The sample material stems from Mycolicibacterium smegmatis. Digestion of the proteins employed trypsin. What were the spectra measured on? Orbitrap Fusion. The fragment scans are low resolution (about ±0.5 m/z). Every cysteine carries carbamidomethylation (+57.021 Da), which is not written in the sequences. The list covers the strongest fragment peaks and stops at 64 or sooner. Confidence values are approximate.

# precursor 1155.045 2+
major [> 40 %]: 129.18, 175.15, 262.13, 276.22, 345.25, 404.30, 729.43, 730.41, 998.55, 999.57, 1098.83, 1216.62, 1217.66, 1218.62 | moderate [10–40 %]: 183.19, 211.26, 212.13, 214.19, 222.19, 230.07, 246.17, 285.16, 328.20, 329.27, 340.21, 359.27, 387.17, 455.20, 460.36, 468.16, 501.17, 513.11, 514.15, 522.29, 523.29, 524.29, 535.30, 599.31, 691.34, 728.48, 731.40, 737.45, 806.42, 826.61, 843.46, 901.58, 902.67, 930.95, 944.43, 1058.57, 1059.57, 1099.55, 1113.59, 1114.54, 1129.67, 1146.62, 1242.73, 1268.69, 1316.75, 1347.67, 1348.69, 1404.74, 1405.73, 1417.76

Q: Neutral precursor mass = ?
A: By the relation M = (m/z − 1.00728) × 2, M is 2308.075 Da.

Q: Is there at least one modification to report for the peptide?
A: No, there is none to report.

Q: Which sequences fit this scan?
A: FKQTDADVGSFDGGFGSAYLAR - 99%

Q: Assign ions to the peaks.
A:
mz,ion
175.15,y1 +R
246.17,y2 +A
359.27,y3 +L
522.29,y4 +Y
737.45,y7 +GSA
998.55,y10 +GGF
1113.59,y11 +D
1347.67,y13 +SF
1404.74,y14 +G
276.22,b2 +FK
404.30,b3 +Q
691.34,b6 +TDA
806.42,b7 +D
387.17,b3-NH3
944.43,b9-H2O or y19-H2O++
999.57,y10 isotope
1114.54,y11 isotope
1348.69,y13 isotope
1405.73,y14 isotope

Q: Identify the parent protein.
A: 1,4-dihydroxy-2-naphthoyl-CoA synthase (menB, A0QRD3), residues 176 to 197.

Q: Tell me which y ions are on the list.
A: y1, y2, y3, y4, y7, y10, y11, y13 and y14.

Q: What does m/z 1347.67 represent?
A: Ion: y13. m/z: 1347.67. Corresponds to the last 13 residues (SFDGGFGSAYLAR), charge 1+.

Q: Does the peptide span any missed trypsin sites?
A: 1 found, after K2.